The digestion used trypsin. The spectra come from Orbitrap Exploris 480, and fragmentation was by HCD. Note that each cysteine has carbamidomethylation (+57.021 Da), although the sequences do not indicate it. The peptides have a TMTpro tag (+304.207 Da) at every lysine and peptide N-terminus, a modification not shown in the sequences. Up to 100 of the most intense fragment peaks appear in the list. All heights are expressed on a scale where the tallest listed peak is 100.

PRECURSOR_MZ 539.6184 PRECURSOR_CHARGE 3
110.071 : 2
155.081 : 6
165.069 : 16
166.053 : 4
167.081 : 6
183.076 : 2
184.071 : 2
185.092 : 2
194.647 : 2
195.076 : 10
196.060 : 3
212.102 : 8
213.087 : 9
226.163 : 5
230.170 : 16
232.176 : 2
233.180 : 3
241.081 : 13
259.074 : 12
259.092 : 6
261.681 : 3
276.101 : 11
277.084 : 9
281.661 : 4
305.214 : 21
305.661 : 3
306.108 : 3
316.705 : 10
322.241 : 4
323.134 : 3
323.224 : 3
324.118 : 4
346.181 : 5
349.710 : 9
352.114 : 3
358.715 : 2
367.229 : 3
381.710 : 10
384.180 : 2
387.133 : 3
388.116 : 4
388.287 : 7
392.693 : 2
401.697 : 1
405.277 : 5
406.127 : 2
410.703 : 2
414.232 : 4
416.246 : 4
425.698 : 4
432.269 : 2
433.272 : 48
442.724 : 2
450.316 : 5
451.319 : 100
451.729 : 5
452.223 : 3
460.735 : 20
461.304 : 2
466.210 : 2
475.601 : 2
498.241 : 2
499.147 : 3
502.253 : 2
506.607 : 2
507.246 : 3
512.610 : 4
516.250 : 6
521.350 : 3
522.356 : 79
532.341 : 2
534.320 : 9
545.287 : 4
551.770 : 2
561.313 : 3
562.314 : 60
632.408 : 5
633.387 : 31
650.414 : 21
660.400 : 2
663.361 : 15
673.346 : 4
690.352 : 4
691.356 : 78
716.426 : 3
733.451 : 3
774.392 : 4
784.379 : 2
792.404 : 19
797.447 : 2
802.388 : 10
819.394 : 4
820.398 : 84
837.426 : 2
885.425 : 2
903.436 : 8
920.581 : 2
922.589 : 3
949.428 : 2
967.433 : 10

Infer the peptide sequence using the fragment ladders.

A neutral mass of 1615.833 Da follows from the precursor at m/z 539.6184 with charge 3+.

Reading from the C-terminal end, the y series starts at water plus a proton (19.018):
y1 451.319: +432.301 = K(+304.21)
y2 522.356: +71.037 = A
y3 650.414: +128.058 = Q
y4 797.447: +147.033 = M(+15.99)
Step from the final y ion to the whole peptide (MH+): 819.39 = a gap, left open

From the N-terminus, the b series, with one proton (1.007) as its origin:
b1 433.272: +432.265 = Q with the terminal +304.21
b2 562.314: +129.042 = E
b3 691.356: +129.042 = E
b4 820.398: +129.042 = E
b5 967.433: +147.035 = M(+15.99)
Spacing between the final b ion and MH+ minus water: 631.40 = a gap, left open

QEEEM[Oxidation]QAK matches; calculated mass 1615.837 Da.

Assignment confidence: 0.99
Peak assignments: 451.319 [y1], 226.163 [y1(2+)], 522.356 [y2], 261.681 [y2(2+)], 650.414 [y3], 797.447 [y4], 433.272 [b1], 562.314 [b2], 691.356 [b3], 820.398 [b4], 967.433 [b5], 632.408 [y3-18], 633.387 [y3-17], 733.451 [y4-64], 545.287 [b2-17], 673.346 [b3-18], 802.388 [b4-18], 903.436 [b5-64], 949.428 [b5-18], 405.277 [a1], 534.320 [a2], 663.361 [a3], 792.404 [a4], 241.081 [internal EE-18], 259.074 [internal EM[Oxidation]-18], 259.092 [internal EE], 276.101 [internal M[Oxidation]Q], 277.084 [internal EM[Oxidation]], 388.116 [internal EEM[Oxidation]-18], 406.127 [internal EEM[Oxidation]], 305.214 [cleaved tag]